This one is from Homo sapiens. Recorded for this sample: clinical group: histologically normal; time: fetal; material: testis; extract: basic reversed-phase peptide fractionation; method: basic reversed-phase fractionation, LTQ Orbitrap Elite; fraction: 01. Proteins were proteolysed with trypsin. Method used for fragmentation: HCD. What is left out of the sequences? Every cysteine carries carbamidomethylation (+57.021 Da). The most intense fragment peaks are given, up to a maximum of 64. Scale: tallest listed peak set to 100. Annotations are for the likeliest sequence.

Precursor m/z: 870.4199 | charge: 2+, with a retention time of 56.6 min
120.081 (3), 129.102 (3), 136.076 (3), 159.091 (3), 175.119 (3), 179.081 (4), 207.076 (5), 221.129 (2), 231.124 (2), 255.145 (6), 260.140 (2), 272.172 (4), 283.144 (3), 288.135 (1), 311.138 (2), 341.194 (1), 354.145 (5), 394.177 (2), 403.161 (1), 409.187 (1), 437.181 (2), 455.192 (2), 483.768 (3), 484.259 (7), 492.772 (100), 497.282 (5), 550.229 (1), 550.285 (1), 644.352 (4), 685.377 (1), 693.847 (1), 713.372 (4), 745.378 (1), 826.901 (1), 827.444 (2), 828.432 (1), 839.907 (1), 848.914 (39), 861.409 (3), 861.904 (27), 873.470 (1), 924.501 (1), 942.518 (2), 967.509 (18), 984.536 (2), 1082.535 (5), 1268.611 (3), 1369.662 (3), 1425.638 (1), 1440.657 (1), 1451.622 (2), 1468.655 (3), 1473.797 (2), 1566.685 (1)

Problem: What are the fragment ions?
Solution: 120.08 imm. F; 136.08 imm. Y; 159.09 imm. W; 175.12 y1+; 179.08 a1+; 207.08 b1+; 255.15 y2-NH3+; 260.14 int. TW-CO; 272.17 y2+; 288.14 int. TW; 341.19 int. PSR; 354.15 b2+; 403.16 int. TWD; 437.18 b3-H2O+; 455.19 b3+; 483.77 y8-H2O++; 484.26 y8-NH3++; 492.77 y8++; 497.28 y4+; 550.23 int. FTWD; 550.29 y9++; 644.35 y5+; 693.85 y11++; 713.37 int. PSRFPQ; 861.41 precursor-H2O++; 861.90 precursor-NH3++; 967.51 y8-NH3+; 984.54 y8+; 1082.54 y9-NH3+; 1268.61 y10-NH3+; 1369.66 y11-NH3+; 1468.66 b11+

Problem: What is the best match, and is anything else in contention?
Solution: [Carbamyl]-YFTWDPSRFPQPR (prob. 0.99)

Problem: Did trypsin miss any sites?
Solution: Missed sites: 1, after R8.